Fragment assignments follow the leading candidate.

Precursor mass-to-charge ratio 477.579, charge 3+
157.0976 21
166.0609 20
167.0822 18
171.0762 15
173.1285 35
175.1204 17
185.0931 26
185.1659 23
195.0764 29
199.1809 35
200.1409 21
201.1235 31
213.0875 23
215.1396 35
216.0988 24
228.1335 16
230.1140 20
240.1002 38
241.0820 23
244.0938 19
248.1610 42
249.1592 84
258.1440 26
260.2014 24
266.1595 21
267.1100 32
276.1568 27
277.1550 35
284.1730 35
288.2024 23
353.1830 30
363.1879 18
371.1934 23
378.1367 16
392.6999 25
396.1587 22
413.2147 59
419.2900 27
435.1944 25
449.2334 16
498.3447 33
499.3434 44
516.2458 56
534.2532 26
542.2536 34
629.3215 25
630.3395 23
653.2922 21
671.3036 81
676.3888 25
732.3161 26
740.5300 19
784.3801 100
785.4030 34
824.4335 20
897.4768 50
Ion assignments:
- a2, 230.1140
- b2-H2O, 240.1002
- b2-NH3, 241.0820
- y2-H2O, 258.1440
- y2, 276.1568
- b3-H2O, 353.1830
- b3, 371.1934
- y6++, 392.6999
- y3, 413.2147
- y7++, 449.2334
- b4-H2O, 516.2458
- b4, 534.2532
- y4, 542.2536
- b5-H2O, 629.3215
- y5-H2O, 653.2922
- y5, 671.3036
- y6, 784.3801
- y7, 897.4768
Proposed peptides:
1) QEIYLLEEHEK (0.99)
Molecular formula: C64H99N15O22; Matched intensity: 40%; Bond coverage: 7 of 10; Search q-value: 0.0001; Precursor neutral mass: 1429.715 Da

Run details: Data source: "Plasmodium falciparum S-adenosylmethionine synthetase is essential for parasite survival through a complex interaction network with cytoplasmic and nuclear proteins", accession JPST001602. The sample: organism: Plasmodium falciparum; strain: NF54; extract: streptavidin pull-down of biotinylated proteins; method: nanoLC-MS/MS Orbitrap Exploris 480 DDA positive mode. Proteins were digested with trypsin. MS/MS fragmentation: HCD.